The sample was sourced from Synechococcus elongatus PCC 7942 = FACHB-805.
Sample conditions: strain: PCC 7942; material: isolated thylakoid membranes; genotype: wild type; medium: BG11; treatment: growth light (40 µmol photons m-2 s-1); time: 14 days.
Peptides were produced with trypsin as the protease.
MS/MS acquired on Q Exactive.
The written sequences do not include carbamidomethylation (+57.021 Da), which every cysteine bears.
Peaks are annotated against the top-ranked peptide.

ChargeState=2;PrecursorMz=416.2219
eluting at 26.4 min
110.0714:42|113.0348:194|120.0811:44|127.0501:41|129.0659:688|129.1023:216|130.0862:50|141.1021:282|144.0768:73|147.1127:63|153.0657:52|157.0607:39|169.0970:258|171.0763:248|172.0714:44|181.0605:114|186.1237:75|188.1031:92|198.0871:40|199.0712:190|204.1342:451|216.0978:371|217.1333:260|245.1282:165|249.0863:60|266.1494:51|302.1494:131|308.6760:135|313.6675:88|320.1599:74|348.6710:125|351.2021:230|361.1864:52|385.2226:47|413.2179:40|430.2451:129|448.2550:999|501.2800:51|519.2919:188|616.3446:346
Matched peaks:
y1: 147.11
y2: 204.13
y3: 351.20
y4: 448.26
y5: 519.29
y6: 616.34
y6 2+: 308.68
b2: 216.10
y1-H2O: 129.10
y1-NH3: 130.09
y2-H2O: 186.12
y4-H2O: 430.25
b2-H2O: 198.09
b2-NH3: 199.07
a2: 188.10
internal-PA-CO: 141.10
internal-PA: 169.10
internal-PF-CO: 217.13
internal-PF: 245.13
internal-PAP: 266.15
internal-PFG: 302.15
internal-PAPF: 413.22
imm(F): 120.08
Sequence: TNPAPFGK
ID confidence: 99%
Formula: C38H58N10O11 | Monoisotopic mass: 830.4287 Da | Precursor error: +0.7 ppm | Explained intensity: 70% | Bonds covered: 6 of 7 | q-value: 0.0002 | Taxon: Synechococcus sp. | Measured neutral mass: 830.429 Da | Order not shown by the fragments: T1-N2